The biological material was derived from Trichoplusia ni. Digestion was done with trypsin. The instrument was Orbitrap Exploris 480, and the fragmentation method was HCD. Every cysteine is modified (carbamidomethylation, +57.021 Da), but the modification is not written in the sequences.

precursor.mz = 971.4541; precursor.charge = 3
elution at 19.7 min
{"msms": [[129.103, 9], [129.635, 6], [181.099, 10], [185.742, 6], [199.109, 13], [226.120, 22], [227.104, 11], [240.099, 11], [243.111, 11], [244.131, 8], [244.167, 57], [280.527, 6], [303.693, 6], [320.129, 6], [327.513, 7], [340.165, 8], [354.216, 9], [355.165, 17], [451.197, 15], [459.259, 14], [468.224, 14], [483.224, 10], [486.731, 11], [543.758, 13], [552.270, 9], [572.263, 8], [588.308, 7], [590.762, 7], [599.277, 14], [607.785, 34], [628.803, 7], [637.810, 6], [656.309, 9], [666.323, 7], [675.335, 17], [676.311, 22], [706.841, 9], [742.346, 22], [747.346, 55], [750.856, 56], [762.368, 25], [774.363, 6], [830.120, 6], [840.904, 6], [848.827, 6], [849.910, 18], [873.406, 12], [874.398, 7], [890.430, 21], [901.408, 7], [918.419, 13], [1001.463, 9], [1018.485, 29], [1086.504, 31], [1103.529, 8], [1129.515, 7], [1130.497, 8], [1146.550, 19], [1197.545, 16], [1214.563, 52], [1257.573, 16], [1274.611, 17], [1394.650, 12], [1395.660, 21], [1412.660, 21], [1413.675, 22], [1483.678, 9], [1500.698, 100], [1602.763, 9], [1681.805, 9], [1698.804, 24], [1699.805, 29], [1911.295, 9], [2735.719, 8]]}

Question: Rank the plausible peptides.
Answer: APQPHTDPQNQPTPEQQQQSSESQPK
ID confidence: almost certain, 99%

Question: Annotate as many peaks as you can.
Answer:
244.17 → y2
459.26 → y4
588.31 → y5
675.34 → y6
762.37 → y7
890.43 → y8
1018.49 → y9
1146.55 → y10
1274.61 → y11
637.81 → y11++
1500.70 → y13
750.86 → y13++
1698.80 → y15
849.91 → y15++
747.35 → b7
486.73 → b9++
1086.50 → b10
543.76 → b10++
1214.56 → b11
607.79 → b11++
656.31 → b12++
1412.66 → b13
706.84 → b13++
129.10 → y1-H2O
354.22 → y3-H2O
873.41 → y8-NH3
1001.46 → y9-NH3
1129.52 → y10-NH3
1257.57 → y11-NH3
628.80 → y11-H2O++
1483.68 → y13-NH3
742.35 → y13-NH3++
1681.81 → y15-NH3
840.90 → y15-H2O++
1197.55 → b11-NH3
599.28 → b11-NH3++
1394.65 → b13-H2O
1395.66 → b13-NH3
181.10 → PT-H2O internal
199.11 → PT internal
226.12 → PQ internal
227.10 → PE internal
243.11 → QN internal
340.17 → PQN internal
355.17 → PEQ internal
451.20 → PHTD internal
468.22 → PQNQ internal
483.22 → PEQQ internal
666.32 → PQNQPT internal
676.31 → PQPHTD internal
1413.68 → b13 iso1
1699.81 → y15 iso1

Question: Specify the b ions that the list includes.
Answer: b7, b9, b10, b11, b12 and b13.

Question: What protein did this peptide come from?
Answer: La-related protein 1-like (LOC113508673, A0A7E5X2W4), residues 118 to 143.

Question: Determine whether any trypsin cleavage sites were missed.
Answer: No, none.